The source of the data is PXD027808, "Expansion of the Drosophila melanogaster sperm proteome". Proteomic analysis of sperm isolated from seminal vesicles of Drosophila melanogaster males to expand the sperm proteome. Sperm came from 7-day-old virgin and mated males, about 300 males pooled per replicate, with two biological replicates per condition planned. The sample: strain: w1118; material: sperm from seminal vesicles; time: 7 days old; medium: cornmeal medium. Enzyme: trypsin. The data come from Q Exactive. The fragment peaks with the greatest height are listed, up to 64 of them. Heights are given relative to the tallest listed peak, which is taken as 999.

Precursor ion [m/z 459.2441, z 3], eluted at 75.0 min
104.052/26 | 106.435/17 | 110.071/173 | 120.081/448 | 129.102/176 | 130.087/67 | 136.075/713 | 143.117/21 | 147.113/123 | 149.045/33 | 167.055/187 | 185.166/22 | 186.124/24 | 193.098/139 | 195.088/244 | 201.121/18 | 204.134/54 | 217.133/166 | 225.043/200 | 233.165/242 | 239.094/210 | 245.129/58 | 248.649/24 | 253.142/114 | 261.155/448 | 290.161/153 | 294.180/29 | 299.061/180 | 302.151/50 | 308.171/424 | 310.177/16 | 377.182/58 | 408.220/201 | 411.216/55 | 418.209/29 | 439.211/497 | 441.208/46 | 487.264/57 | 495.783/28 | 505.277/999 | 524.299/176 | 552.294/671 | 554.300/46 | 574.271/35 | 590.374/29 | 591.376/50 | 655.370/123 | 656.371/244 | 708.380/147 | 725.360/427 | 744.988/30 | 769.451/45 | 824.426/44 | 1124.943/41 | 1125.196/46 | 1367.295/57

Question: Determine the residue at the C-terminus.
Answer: The residue is lysine (K).

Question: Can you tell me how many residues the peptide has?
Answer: Length: 13 residues.

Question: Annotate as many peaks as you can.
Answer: y1 147.113, y2 204.134, y3 261.155, y4 408.220, y5 505.277, y5^2 253.142, y7 725.360, y8 824.426, b2 195.088, b3 308.171, b4 439.211, b5 552.294, b7 708.380, y1-H2O 129.102, y1-NH3 130.087, y2-H2O 186.124, b3-H2O 290.161, a4 411.216, a5 524.299, internal PF-CO 217.133, internal PF 245.129, internal GLM 302.151, immonium M 104.052, immonium H 110.071, immonium F 120.081, immonium Y 136.075

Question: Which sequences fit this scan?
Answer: HGLMLVGYPFGGK (0.99)

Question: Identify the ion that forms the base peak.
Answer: m/z 505.277 represents y5, namely the last 5 residues (PFGGK), charge 1+.

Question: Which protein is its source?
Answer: Dynein axonemal heavy chain 7 (Dhc36C, A0A6H2EJG3), residues 1594 to 1606.

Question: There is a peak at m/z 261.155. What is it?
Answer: m/z: 261.155 | Ion: y3 | Description: the last 3 residues (GGK), charge 1+

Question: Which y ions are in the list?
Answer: y1, y2, y3, y4, y5, y7 and y8.